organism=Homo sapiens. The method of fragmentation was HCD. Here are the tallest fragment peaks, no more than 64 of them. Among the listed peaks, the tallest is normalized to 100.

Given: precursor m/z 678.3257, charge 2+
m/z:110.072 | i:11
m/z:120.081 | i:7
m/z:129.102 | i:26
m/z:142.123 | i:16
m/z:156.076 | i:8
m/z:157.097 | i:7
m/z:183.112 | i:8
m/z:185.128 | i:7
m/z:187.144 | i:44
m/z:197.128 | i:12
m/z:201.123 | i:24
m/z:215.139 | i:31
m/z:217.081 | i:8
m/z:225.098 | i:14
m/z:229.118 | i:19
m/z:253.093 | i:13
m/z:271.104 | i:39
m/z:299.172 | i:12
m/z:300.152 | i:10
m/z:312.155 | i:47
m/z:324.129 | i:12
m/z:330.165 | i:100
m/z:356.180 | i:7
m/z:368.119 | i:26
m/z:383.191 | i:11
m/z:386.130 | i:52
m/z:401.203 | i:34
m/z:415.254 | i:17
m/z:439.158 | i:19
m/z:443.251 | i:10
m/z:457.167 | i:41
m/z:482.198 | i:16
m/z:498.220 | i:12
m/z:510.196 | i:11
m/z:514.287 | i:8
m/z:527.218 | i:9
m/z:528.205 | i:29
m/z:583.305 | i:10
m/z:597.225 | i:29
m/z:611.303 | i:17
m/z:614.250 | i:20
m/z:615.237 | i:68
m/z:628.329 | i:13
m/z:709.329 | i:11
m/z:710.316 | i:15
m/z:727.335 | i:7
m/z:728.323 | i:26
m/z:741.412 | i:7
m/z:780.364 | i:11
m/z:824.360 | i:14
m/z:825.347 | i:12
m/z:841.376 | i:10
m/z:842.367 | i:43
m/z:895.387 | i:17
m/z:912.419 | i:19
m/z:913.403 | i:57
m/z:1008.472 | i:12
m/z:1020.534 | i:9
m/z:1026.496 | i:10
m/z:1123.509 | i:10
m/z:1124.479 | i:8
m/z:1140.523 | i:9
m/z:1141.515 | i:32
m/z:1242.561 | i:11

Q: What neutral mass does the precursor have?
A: The value is 1354.637 Da, the product of (m/z − 1.00728) and 2.

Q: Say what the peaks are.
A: 110.072 immonium H | 183.112 int. LS-H2O | 185.128 int. LA | 187.144 a2 | 197.128 b2-H2O | 201.123 int. LS | 215.139 b2 | 217.081 int. TD | 229.118 int. DL | 253.093 y2-H2O | 271.104 y2 | 299.172 int. LAN | 312.155 b3-H2O | 324.129 int. AN(deam)H | 330.165 b3 | 368.119 y3-H2O | 386.130 y3 | 401.203 int. TDLA | 415.254 a4 | 439.158 y4-H2O | 443.251 b4 | 457.167 y4 | 510.196 y5-H2O | 514.287 b5 | 528.205 y5 | 597.225 y6-H2O | 611.303 b6-NH3 | 615.237 y6 | 628.329 b6 | 710.316 y7-H2O | 728.323 y7 | 741.412 b7 | 824.360 y8-H2O | 825.347 y8-NH3 | 842.367 y8 | 895.387 y9-H2O | 913.403 y9 | 1008.472 y10-H2O | 1026.496 y10 | 1123.509 y11-H2O | 1124.479 y11-NH3 | 1141.515 y11 | 1242.561 y12

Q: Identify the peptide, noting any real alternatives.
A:
* ITDLANLSAAN(deam)HD (0.99)

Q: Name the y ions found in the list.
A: y2, y3, y4, y5, y6, y7, y8, y9, y10, y11 and y12.

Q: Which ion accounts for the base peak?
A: That peak, m/z 330.165, is b3: the first 3 residues (ITD), charge 1+.

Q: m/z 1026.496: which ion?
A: Peak at m/z 1026.496, assigned y10: the last 10 residues (LANLSAANHD), charge 1+.

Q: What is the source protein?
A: Glutamine amidotransferase-like class 1 domain-containing protein 3, mitochondrial (GATD3, P0DPI2), residues 117 to 129.